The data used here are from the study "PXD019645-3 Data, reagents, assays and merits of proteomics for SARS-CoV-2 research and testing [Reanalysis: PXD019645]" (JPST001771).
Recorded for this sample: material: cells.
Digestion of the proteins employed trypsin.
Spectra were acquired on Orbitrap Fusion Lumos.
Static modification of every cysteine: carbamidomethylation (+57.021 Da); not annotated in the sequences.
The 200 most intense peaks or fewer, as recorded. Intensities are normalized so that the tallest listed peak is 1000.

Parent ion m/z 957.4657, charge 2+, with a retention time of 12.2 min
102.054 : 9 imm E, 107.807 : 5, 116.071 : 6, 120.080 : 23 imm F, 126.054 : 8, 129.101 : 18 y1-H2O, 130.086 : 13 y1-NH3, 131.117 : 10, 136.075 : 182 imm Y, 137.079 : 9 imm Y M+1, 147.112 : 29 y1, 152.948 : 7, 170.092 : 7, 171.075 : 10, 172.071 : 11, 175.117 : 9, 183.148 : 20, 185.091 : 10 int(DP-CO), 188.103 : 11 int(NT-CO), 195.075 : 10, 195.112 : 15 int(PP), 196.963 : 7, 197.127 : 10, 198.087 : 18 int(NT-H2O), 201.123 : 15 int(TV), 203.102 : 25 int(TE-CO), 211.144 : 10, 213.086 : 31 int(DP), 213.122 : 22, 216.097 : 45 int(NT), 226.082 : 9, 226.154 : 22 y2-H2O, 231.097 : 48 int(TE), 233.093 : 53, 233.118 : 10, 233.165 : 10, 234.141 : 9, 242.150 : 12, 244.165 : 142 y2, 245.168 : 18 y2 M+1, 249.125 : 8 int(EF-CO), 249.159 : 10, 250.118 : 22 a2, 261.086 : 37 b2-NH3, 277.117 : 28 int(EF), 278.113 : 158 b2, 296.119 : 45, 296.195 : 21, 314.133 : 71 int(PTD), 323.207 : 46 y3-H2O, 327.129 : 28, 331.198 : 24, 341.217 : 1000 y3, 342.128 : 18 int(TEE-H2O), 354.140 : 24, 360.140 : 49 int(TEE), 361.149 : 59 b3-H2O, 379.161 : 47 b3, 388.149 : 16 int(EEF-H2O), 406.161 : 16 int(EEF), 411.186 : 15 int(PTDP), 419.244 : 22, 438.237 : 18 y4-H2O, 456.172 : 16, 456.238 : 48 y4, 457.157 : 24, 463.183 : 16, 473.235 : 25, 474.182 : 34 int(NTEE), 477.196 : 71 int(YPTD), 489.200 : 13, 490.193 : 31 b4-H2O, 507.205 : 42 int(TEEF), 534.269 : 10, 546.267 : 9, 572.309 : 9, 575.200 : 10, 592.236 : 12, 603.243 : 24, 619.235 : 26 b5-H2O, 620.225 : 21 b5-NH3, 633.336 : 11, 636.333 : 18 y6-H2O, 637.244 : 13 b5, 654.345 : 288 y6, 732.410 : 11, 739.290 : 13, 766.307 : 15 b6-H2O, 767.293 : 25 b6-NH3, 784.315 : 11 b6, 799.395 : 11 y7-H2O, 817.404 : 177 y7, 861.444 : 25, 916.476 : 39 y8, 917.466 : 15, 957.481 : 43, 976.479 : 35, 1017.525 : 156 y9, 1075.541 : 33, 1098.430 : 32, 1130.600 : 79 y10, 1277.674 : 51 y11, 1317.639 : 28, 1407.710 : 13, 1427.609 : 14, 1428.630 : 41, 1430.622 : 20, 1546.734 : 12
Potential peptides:
1) YNTEEFITVYPTDPPK (99%)
Modified residues: none | Molecular formula: C89H128N18O29 | Intensity explained: 79% | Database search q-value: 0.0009